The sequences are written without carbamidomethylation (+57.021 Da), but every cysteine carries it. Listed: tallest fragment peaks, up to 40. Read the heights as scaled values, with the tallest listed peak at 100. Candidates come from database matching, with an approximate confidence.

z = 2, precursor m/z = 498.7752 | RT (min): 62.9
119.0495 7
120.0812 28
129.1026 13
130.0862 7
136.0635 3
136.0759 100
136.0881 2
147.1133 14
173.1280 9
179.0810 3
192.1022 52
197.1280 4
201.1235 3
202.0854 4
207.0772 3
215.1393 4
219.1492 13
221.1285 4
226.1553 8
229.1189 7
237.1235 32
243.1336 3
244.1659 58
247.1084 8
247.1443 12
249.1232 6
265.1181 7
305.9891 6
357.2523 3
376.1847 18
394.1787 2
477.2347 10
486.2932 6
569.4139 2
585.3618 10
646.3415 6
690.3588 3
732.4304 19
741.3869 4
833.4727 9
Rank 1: YTFVEIPK 0.99
Monoisotopic mass: 995.5328 Da; Intensity explained: 79%; Protein match: ATP-dependent RNA helicase CshA (CD630_07610, Q189V7); Residues: 500-507; Species: Clostridioides difficile; Precursor neutral mass: 995.536 Da
Ions assigned:
119.0495 7 ?
120.0812 28 F immonium
129.1026 13 y1-H2O+
130.0862 7 y1-NH3+
136.0635 3 ?
136.0759 100 Y immonium
136.0881 2 ?
147.1133 14 y1+
173.1280 9 ?
179.0810 3 ?
192.1022 52 ?
197.1280 4 ?
201.1235 3 internal VE-CO
202.0854 4 ?
207.0772 3 ?
215.1393 4 internal EI-CO
219.1492 13 internal FV-CO
221.1285 4 internal TF-CO
226.1553 8 y2-H2O+
229.1189 7 internal VE
237.1235 32 a2+
243.1336 3 internal EI
244.1659 58 y2+
247.1084 8 b2-H2O+
247.1443 12 internal FV
249.1232 6 internal TF
265.1181 7 b2+
305.9891 6 ?
357.2523 3 y3+
376.1847 18 internal FVE
394.1787 2 b3-H2O+
477.2347 10 internal TFVE
486.2932 6 y4+
569.4139 2 ?
585.3618 10 y5+
646.3415 6 ?
690.3588 3 ?
732.4304 19 y6+
741.3869 4 ?
833.4727 9 y7+

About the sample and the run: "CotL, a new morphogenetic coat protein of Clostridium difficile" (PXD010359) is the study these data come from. The biological source of the sample is Clostridioides difficile 630. Enzyme: trypsin. For these measurements the instrument was Q Exactive HF and fragmentation was done by HCD.